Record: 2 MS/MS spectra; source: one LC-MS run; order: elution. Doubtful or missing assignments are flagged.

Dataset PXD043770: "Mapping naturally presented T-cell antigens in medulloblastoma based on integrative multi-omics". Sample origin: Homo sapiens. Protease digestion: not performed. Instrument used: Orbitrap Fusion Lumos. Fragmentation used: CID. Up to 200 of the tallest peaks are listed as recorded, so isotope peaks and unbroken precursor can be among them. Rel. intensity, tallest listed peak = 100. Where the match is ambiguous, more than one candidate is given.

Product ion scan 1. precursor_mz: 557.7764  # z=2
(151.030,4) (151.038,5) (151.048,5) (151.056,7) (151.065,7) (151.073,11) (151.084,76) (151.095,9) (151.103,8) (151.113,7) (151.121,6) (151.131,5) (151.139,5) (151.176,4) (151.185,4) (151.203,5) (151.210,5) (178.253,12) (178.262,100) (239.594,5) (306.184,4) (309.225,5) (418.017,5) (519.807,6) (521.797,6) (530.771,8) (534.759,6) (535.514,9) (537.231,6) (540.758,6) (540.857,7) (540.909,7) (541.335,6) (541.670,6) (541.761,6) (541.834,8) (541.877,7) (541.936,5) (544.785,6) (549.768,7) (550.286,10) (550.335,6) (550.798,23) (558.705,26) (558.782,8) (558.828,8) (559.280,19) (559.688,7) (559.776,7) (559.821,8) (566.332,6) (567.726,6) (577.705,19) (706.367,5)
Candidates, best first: no confident match

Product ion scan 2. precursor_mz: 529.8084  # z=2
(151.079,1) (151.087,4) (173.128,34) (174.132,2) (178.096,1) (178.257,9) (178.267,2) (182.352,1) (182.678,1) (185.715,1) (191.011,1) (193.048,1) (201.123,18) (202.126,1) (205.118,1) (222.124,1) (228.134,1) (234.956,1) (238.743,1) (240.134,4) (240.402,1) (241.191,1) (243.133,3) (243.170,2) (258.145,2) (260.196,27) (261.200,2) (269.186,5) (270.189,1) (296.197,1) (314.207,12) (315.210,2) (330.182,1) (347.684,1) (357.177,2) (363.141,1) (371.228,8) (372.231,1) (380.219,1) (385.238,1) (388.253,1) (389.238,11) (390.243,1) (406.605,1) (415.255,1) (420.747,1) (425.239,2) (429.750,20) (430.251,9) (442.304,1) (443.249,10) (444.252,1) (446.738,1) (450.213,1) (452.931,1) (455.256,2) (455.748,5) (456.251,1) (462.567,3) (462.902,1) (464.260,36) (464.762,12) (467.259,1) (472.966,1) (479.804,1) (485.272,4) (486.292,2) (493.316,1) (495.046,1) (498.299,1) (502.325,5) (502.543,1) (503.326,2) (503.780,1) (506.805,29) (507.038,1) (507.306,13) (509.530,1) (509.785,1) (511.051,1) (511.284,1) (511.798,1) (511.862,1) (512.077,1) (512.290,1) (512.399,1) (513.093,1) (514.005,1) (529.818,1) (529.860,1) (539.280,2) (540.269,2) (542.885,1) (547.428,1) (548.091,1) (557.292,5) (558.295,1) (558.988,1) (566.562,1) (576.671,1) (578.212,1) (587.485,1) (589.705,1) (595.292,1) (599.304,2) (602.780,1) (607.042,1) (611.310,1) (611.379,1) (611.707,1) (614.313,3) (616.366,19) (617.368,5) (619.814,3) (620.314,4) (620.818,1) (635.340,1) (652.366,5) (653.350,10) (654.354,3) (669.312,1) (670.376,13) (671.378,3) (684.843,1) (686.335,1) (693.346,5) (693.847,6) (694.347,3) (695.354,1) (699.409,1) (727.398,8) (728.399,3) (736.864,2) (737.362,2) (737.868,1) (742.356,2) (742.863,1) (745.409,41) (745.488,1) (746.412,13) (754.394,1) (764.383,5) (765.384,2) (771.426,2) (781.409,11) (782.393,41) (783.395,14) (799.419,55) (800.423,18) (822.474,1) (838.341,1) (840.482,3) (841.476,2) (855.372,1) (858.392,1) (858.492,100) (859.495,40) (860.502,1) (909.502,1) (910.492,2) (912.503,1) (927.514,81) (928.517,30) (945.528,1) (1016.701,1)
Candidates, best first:
1. SLLENLEKI | 0.90
Calculated monoisotopic mass: 1057.6019 Da; Precursor error: +0.3 ppm; Matched intensity: 84%
Interpreted peaks:
ion	m/z
a2	173.128
a2 M+1	174.132
b2	201.123
b2 M+1	202.126
internal-NL	228.134
internal-EK-H2O	240.134
internal-LE	243.133
y2-NH3	243.170
internal-EK	258.145
y2	260.196
y2 M+1	261.200
b3-H2O	296.197
b3	314.207
b3 M+1	315.210
internal-LEN	357.177
y3-H2O	371.228
y3-H2O M+1	372.231
y3	389.238
y3 M+1	390.243
a4	415.255
y7-H2O++	420.747
b4-H2O	425.239
y7++	429.750
y7++ M+1	430.251
b4	443.249
b4 M+1	444.252
b8-H2O++	455.256
b8-NH3++	455.748
b8-NH3++ M+1	456.251
b8++	464.260
b8++ M+1	464.762
internal-NLEK	485.272
y8++	486.292
y4	502.325
y4 M+1	503.326
b5-H2O	539.280
b5-NH3	540.269
b5	557.292
b5 M+1	558.295
y5	616.366
y5 M+1	617.368
b6-H2O	652.366
b6-NH3	653.350
b6-NH3 M+1	654.354
b6	670.376
b6 M+1	671.378
y6-H2O	727.398
y6-H2O M+1	728.399
y6	745.409
y6 M+1	746.412
a7	771.426
b7-H2O	781.409
b7-NH3	782.393
b7-NH3 M+1	783.395
b7	799.419
b7 M+1	800.423
y7-H2O	840.482
y7	858.492
y7 M+1	859.495
y7 M+2	860.502
b8-H2O	909.502
b8-NH3	910.492
b8	927.514
b8 M+1	928.517